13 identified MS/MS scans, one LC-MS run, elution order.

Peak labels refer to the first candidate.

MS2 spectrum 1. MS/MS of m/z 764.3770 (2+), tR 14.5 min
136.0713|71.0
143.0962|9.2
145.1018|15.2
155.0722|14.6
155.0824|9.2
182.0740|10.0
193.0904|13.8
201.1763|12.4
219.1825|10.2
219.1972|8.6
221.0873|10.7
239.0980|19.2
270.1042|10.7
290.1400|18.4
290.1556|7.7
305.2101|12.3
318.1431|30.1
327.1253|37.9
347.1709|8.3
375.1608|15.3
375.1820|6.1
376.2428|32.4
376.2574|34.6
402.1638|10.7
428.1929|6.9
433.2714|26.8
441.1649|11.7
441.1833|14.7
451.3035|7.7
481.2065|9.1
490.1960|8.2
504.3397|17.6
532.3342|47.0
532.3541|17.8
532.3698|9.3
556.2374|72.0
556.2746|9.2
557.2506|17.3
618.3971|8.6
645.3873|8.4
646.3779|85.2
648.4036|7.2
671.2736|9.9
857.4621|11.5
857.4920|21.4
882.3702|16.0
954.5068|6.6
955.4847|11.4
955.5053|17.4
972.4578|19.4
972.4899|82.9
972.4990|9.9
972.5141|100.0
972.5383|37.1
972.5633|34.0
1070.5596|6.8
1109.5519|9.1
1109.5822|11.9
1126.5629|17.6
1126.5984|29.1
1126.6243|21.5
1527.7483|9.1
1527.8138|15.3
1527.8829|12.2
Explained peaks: {"239.10": "y2", "402.16": "y3", "556.24": "y5", "671.27": "y6", "882.37": "y8", "376.24": "b1", "433.27": "b2", "532.33": "b3", "646.38": "b4", "857.49": "b6", "972.50": "b7", "1126.56": "b9", "954.51": "b7-H2O", "955.48": "b7-NH3", "1109.55": "b9-NH3", "504.34": "a3", "318.14": "internal PGY", "327.13": "internal PND", "305.21": "whole tag"}
Call: (+304.21)-AGVNPNDPGYGY
Confidence: 0.99
Other candidates: none
Calculated mass: 1526.7308 Da | Precursor mass error: +5.6 ppm

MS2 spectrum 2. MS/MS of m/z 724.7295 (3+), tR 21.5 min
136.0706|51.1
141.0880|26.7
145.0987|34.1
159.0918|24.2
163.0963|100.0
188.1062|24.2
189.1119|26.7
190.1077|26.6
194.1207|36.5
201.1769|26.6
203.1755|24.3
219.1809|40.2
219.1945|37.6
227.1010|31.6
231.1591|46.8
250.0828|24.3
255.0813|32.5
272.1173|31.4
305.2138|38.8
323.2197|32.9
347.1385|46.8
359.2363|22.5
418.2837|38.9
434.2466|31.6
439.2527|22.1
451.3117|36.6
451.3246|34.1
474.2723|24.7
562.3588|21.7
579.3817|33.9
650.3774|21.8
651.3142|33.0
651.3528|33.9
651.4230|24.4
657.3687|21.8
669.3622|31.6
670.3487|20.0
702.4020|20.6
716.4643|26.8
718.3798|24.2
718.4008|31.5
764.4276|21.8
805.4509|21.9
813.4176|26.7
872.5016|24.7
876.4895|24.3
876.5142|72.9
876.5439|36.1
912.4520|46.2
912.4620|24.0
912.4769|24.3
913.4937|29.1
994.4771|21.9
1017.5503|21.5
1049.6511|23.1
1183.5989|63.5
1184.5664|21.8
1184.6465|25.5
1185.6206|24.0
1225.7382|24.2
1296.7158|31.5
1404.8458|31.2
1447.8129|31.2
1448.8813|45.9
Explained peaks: {"451.32": "y1", "579.38": "y2", "876.51": "y5", "805.45": "y12++", "434.25": "b1", "912.46": "b5", "1183.60": "b8", "562.36": "y2-NH3", "305.21": "whole tag"}
Call: (+304.21)-EESYVVGDLPEAQK(+304.21)
Confidence: 0.90
Other candidates: none
Calculated mass: 2171.1571 Da | Precursor mass error: +4.4 ppm

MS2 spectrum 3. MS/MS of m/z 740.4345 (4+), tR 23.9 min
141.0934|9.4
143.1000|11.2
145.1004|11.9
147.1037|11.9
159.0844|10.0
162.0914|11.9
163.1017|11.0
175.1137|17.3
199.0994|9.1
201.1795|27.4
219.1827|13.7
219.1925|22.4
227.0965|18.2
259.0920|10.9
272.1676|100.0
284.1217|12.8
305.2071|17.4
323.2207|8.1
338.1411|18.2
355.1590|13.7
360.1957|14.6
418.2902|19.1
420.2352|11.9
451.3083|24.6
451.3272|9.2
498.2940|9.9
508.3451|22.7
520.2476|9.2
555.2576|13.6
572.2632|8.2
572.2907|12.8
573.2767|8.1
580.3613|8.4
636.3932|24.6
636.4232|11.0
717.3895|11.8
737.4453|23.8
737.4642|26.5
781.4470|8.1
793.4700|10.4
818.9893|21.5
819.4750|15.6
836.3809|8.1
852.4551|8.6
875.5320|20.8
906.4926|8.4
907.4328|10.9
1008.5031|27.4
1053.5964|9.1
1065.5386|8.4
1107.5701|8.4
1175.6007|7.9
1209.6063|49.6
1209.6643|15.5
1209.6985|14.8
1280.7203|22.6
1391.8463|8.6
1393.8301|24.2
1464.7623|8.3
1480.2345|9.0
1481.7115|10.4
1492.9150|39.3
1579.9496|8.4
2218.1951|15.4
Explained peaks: {"508.35": "y2", "636.39": "y4", "737.45": "y5", "1209.66": "y11", "1209.70": "b7", "1280.72": "b8", "1393.83": "b9", "1492.92": "b10", "1579.95": "b11", "818.99": "b12++", "875.53": "b13++", "819.48": "y6-NH3", "781.45": "b11-H2O++", "1053.60": "b18-NH3++"}
Call: (+304.21)-GSGGK(+304.21)VDALVSGIGTGGTVTGAGK(+304.21)
Confidence: 0.90
Other candidates: none
Calculated mass: 2957.6914 Da | Precursor mass error: +5.9 ppm

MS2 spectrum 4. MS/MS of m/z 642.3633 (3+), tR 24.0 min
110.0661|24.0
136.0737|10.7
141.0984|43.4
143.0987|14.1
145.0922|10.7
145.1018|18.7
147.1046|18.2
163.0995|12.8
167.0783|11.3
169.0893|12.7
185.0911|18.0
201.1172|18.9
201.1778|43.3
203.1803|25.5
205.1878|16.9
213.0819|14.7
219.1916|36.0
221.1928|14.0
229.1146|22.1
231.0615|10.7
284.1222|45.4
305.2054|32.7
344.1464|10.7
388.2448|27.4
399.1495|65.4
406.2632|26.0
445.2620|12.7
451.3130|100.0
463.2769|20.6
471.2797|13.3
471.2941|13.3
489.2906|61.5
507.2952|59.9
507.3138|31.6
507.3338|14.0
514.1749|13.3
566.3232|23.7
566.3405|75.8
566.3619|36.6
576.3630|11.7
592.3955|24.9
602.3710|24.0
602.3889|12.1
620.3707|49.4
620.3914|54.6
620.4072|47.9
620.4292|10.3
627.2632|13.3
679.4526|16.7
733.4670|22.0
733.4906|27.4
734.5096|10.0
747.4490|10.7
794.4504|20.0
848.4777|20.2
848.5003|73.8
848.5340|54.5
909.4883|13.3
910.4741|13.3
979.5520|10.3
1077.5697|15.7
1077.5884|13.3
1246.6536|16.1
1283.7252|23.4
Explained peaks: {"451.31": "y1", "566.34": "y2", "794.45": "y4", "909.49": "y5", "1077.57": "y7", "406.26": "b1", "507.31": "b2", "620.39": "b3", "733.47": "b4", "848.50": "b5", "1246.65": "b9", "489.29": "b2-H2O", "602.39": "b3-H2O", "592.40": "a3", "284.12": "internal DPA", "344.15": "internal DDL", "399.15": "internal DPAD", "627.26": "internal PADDLD"}
Call: (+304.21)-TTIIDPADDLDK(+304.21)
Confidence: 0.99
Other candidates: none
Calculated mass: 1924.0614 Da | Precursor mass error: +3.4 ppm

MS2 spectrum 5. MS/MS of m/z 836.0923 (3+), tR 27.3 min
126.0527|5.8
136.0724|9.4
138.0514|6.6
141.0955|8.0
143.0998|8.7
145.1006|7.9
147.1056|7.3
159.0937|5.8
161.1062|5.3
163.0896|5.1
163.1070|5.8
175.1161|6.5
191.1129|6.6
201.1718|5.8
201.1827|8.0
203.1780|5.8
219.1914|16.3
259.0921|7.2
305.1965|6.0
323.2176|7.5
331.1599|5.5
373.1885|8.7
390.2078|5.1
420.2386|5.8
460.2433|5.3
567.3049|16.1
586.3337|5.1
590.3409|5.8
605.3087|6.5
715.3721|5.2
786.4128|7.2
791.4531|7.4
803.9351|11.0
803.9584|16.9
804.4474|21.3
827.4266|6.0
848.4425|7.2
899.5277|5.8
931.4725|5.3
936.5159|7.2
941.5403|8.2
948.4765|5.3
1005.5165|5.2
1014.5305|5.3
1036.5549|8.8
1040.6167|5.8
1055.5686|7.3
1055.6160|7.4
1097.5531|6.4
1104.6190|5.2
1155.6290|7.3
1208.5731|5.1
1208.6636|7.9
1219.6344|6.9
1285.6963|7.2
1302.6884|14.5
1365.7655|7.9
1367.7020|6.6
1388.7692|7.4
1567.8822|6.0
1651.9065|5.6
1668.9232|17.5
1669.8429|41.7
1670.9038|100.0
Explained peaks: {"175.12": "y1", "586.33": "y6", "715.37": "y7", "786.41": "y8", "1055.57": "y11", "420.24": "b1", "590.34": "b3", "848.44": "b5"}
Call: (+304.21)-DAVEEAC(+57.02)ESGVGVIAEPGGSIR
Confidence: 0.90
Other candidates: none
Calculated mass: 2505.2324 Da | Precursor mass error: +9.0 ppm

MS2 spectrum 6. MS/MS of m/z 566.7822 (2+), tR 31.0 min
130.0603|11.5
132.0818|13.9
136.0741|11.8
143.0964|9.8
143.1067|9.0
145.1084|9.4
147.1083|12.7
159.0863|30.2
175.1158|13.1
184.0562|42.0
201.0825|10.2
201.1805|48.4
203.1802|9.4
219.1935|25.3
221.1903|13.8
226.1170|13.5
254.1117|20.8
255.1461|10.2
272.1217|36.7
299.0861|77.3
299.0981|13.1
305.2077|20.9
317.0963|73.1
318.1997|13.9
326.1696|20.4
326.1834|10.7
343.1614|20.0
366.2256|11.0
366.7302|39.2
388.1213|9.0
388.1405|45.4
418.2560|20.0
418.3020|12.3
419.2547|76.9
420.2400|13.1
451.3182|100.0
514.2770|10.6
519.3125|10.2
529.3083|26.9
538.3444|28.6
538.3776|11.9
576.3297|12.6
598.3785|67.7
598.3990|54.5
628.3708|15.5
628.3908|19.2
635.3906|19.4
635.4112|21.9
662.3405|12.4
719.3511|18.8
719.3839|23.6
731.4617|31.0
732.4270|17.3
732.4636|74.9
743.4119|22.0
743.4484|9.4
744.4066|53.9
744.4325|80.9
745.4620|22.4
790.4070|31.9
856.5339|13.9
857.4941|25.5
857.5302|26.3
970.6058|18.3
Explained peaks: {"175.12": "y1", "662.34": "y5", "719.35": "y6", "790.41": "y7", "272.12": "b3", "343.16": "b4", "254.11": "b3-H2O"}
Call: (+42.01)-ASAAAGPGWFR
Confidence: 0.90
Other candidates: none
Calculated mass: 1131.5461 Da | Precursor mass error: +3.3 ppm

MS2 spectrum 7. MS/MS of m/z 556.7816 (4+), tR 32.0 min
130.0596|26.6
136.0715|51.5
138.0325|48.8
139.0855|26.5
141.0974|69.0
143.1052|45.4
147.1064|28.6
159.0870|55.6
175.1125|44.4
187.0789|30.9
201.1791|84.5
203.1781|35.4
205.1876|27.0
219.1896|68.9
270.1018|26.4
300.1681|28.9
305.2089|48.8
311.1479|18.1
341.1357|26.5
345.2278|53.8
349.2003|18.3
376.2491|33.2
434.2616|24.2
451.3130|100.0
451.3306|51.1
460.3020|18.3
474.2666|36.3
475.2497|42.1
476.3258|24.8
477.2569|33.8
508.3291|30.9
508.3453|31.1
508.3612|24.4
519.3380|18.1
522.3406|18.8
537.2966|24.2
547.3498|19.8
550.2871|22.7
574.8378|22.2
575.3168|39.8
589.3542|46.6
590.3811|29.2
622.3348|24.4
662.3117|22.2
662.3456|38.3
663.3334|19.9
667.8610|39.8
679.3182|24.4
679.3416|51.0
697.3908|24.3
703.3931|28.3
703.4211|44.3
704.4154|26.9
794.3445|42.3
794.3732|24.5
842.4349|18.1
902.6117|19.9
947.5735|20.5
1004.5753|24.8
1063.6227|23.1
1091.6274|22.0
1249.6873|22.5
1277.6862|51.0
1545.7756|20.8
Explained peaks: {"475.25": "y3", "679.34": "y5", "947.57": "b5", "1004.58": "b6", "1091.63": "b7", "574.84": "b8++", "1277.69": "b9", "667.86": "b10++", "1545.78": "b12", "662.31": "y5-NH3", "537.30": "b7-H2O++"}
Call: (+304.21)-RLPFEGSGEGPNGFWNR
Confidence: 0.90
Other candidates: none
Calculated mass: 2223.1128 Da | Precursor mass error: -7.0 ppm

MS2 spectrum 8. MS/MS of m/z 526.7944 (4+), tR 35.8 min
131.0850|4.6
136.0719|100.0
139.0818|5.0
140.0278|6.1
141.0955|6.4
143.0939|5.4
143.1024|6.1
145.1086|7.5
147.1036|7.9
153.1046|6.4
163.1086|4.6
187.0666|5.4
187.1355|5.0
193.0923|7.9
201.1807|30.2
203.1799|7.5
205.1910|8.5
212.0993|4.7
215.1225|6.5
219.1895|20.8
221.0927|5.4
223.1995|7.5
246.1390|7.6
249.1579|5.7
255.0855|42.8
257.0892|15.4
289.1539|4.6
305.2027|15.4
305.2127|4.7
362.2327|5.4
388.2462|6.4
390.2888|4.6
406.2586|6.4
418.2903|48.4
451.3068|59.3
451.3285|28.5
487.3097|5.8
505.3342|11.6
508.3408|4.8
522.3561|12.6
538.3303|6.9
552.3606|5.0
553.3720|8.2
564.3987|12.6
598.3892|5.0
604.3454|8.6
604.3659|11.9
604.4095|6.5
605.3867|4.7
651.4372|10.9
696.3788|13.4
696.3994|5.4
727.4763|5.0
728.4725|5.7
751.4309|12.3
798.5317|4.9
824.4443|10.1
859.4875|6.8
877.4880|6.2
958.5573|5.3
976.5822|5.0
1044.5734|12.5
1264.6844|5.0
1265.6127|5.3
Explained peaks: {"451.31": "y1", "564.40": "y2", "727.48": "y3", "418.29": "b1", "696.38": "b3", "824.44": "b4", "553.37": "a2", "136.07": "Imm-Y", "305.21": "whole tag"}
Call: (+304.21)-LYDQYGYGIYIK(+304.21)
Confidence: 0.90
Other candidates: none
Calculated mass: 2103.1502 Da | Precursor mass error: -0.8 ppm

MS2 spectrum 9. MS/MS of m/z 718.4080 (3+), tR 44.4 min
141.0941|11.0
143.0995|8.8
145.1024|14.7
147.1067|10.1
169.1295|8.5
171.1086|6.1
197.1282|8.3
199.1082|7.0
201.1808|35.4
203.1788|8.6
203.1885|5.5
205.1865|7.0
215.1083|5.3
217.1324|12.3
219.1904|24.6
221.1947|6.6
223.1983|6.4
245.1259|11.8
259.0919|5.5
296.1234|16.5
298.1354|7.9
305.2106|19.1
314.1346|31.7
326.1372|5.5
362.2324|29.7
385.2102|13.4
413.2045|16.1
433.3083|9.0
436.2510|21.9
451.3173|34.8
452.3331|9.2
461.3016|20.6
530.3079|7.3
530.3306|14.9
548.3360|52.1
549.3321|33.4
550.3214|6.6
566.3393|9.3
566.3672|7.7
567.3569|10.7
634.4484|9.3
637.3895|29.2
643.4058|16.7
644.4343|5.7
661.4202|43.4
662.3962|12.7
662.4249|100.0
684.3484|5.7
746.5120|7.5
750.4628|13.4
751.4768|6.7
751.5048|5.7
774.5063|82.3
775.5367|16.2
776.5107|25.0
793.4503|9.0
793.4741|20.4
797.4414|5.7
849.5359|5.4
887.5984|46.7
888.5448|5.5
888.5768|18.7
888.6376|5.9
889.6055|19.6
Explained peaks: {"451.32": "y1", "436.25": "b1", "549.33": "b2", "662.42": "b3", "793.45": "b4", "433.31": "y1-H2O", "548.34": "y2-NH3", "305.21": "whole tag"}
Call: (+304.21)-MLLMPVEPFEPNK(+304.21)
Confidence: 0.90
Other candidates: none
Calculated mass: 2152.1886 Da | Precursor mass error: +6.3 ppm

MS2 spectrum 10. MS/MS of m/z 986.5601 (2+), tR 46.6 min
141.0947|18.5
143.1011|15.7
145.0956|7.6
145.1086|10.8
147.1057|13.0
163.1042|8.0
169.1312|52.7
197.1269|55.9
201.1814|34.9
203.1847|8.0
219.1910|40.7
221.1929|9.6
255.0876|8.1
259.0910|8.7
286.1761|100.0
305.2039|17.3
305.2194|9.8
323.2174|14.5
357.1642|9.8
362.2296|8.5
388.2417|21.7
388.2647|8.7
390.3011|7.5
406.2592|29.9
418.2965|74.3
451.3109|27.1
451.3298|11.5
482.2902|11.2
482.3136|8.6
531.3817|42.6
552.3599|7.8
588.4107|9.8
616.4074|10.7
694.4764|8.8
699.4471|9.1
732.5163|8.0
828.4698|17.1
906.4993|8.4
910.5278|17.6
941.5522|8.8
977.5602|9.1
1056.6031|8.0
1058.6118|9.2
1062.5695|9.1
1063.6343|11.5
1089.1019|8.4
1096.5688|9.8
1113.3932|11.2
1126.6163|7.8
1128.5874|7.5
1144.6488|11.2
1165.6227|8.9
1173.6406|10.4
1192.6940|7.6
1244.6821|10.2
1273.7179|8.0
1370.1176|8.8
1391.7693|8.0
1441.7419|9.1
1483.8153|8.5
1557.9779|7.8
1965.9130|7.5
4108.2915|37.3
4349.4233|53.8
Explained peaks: {"451.31": "y1", "552.36": "y2", "699.45": "y3", "828.47": "y4", "1062.57": "y6", "1441.74": "y9", "418.30": "b1", "531.38": "b2", "910.53": "b5", "1126.62": "b7-H2O", "390.30": "a1", "977.56": "precursor-H2O++"}
Call: (+304.21)-LLYTDFSEFTK(+304.21)
Confidence: 0.99
Other candidates: none
Calculated mass: 1971.0815 Da | Precursor mass error: +12.3 ppm

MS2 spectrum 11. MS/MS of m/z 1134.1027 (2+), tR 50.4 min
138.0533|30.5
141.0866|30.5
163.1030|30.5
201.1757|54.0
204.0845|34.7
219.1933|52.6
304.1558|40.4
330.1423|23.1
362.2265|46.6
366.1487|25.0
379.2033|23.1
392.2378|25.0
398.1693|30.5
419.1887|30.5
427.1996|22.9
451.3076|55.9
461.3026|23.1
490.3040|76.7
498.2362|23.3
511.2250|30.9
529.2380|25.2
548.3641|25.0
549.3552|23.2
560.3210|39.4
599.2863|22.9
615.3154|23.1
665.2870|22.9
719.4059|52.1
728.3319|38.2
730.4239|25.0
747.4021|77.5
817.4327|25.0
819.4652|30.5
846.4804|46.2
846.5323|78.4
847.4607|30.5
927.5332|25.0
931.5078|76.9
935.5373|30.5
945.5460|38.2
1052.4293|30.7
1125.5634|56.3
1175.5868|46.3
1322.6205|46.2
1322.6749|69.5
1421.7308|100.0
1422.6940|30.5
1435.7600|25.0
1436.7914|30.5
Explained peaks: {"560.32": "y5", "931.51": "y9", "1175.59": "y11", "1322.62": "y12", "747.40": "b4", "846.48": "b5", "945.55": "b6", "1435.76": "b10", "927.53": "b6-H2O", "1125.56": "precursor-NH3++"}
Call: (+304.21)-GQAWVVFEDVNSASNALR
Confidence: 0.90
Other candidates: none
Calculated mass: 2266.1649 Da | Precursor mass error: +11.4 ppm

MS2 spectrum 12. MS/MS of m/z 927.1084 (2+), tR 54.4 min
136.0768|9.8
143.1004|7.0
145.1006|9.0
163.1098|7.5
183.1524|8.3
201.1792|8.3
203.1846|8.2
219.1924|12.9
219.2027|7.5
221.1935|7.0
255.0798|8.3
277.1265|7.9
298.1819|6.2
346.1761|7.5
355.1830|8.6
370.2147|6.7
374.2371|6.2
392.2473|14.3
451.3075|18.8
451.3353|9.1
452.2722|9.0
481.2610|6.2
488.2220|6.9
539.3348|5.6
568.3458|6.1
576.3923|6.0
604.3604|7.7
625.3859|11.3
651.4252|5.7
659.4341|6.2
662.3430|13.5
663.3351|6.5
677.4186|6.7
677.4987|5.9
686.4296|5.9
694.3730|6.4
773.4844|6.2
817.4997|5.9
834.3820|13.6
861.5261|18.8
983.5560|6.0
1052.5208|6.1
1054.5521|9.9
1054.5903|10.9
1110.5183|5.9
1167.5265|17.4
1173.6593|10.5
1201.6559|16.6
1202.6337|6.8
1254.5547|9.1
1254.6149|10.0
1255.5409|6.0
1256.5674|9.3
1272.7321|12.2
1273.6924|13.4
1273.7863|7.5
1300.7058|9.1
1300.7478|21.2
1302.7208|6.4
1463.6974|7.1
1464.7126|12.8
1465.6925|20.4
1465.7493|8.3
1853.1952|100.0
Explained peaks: {"677.50": "y3", "392.25": "b1", "677.42": "b4", "861.53": "b6", "1853.20": "precursor"}
Call: (+304.21)-SIATLAITTLLK(+304.21)
Confidence: 0.90
Other candidates: none
Calculated mass: 1852.1859 Da | Precursor mass error: +8.8 ppm

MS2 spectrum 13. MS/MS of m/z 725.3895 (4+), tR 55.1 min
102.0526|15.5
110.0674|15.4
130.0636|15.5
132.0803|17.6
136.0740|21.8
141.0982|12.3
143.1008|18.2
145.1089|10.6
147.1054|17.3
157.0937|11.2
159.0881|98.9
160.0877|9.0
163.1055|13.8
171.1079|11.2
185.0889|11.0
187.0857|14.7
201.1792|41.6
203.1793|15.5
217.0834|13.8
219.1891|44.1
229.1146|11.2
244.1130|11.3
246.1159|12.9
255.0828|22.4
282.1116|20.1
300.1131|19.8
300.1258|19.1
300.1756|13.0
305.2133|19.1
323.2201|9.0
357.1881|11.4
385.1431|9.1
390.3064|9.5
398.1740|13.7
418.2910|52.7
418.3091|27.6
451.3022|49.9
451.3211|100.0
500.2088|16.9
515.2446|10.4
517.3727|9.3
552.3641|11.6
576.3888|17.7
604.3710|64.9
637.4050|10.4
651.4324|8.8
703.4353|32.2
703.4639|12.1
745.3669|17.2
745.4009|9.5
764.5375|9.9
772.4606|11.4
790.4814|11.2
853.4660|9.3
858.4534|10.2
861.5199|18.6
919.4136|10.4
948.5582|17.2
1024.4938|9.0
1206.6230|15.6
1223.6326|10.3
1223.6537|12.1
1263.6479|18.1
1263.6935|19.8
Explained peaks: {"451.32": "y1", "637.41": "y2", "853.47": "y4", "1223.63": "y8", "418.29": "b1", "604.37": "b2", "703.44": "b3", "790.48": "b4", "861.52": "b5", "948.56": "b6", "1206.62": "b8", "1263.65": "b9", "772.46": "b4-H2O", "390.31": "a1", "576.39": "a2", "305.21": "whole tag"}
Call: (+304.21)-LWVSASEEGWLLPSDAESWK(+304.21)
Confidence: 0.99
Other candidates: none
Calculated mass: 2897.5061 Da | Precursor mass error: +7.9 ppm

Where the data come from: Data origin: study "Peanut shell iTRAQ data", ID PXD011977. The biological material was derived from Arachis hypogaea. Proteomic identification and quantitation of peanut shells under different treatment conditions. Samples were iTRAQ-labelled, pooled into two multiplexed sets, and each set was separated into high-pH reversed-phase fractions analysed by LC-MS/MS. Sample details: run type: fraction series; material: shell; extract: high-pH reversed-phase peptide fraction; itraq channels: mixed treatment conditions. Digestion protease: trypsin. Spectra were acquired on TripleTOF 5600.